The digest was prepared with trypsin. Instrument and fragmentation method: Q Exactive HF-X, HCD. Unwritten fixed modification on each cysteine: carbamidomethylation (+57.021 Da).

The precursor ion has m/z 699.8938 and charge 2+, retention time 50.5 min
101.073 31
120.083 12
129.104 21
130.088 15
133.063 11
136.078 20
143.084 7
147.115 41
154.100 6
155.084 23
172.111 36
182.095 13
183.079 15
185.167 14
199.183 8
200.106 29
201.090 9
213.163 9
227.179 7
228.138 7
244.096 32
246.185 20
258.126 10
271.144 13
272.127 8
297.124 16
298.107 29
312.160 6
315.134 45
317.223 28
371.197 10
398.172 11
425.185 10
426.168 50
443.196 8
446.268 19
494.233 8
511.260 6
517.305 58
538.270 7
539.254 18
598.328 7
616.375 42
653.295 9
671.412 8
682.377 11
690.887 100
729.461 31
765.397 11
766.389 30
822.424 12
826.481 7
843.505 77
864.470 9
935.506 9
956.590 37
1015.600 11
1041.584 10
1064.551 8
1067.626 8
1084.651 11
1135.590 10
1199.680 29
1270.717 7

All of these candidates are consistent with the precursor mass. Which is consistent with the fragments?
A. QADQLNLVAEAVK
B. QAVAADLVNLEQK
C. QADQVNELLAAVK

QADQLNLVAEAVK, labeled A.

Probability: 99%
Fragment assignments: {"a1": 101.073, "y1-H2O": 129.104, "y1-NH3": 130.088, "y1": 147.115, "a2": 172.111, "b2-H2O": 182.095, "b2-NH3": 183.079, "LV-CO internal": 185.167, "b2": 200.106, "AE internal": 201.090, "LV internal": 213.163, "LN internal": 228.138, "DQ internal": 244.096, "y2": 246.185, "AEA internal": 272.127, "b3-H2O": 297.124, "b3-NH3": 298.107, "b3": 315.134, "y3": 317.223, "VAEA internal": 371.197, "b4-H2O": 425.185, "b4-NH3": 426.168, "b4": 443.196, "y4": 446.268, "y5": 517.305, "b5-H2O": 538.270, "b5-NH3": 539.254, "y6": 616.375, "b6-NH3": 653.295, "parent-H2O++": 690.887, "y7": 729.461, "b7-H2O": 765.397, "b7-NH3": 766.389, "y8-NH3": 826.481, "y8": 843.505, "b8-H2O": 864.470, "b9-H2O": 935.506, "y9": 956.590, "b10-H2O": 1064.551, "y10-NH3": 1067.626, "y10": 1084.651, "b11-H2O": 1135.590, "y11": 1199.680, "y12": 1270.717}